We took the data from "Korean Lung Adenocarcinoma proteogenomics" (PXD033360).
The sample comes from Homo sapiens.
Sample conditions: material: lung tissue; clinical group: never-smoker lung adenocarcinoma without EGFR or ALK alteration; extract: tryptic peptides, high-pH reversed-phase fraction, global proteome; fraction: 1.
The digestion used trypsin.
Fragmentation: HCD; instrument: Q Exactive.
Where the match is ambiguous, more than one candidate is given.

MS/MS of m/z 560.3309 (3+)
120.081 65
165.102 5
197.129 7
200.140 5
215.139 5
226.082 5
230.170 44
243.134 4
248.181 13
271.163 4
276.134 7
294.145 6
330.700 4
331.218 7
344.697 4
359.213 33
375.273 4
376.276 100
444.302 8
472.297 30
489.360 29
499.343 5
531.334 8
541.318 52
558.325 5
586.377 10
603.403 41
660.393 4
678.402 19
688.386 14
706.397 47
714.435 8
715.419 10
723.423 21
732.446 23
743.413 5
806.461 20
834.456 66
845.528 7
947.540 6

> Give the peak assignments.
376.28 is y1 +K[+229.1629], 489.36 is y2 +I, 603.40 is y3 +N, 732.45 is y4 +E, 845.53 is y5 +I, 359.21 is b1 +[+229.1629]-E, 472.30 is b2 +I, 706.40 is b4 +SF, 834.46 is b5 +Q, 947.54 is b6 +I, 586.38 is y3-NH3, 714.44 is y4-H2O, 715.42 is y4-NH3, 541.32 is b3-H2O, 688.39 is b4-H2O, 331.22 is a1, 444.30 is a2, 531.33 is a3, 678.40 is a4, 806.46 is a5, 215.14 is internal IE-CO, 243.13 is internal IE, 276.13 is internal FQ, 120.08 is imm(F), 230.17 is intact tag

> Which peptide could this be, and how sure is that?
[+229.1629]-EISFQIENIK[+229.1629]
Probability correct: 99%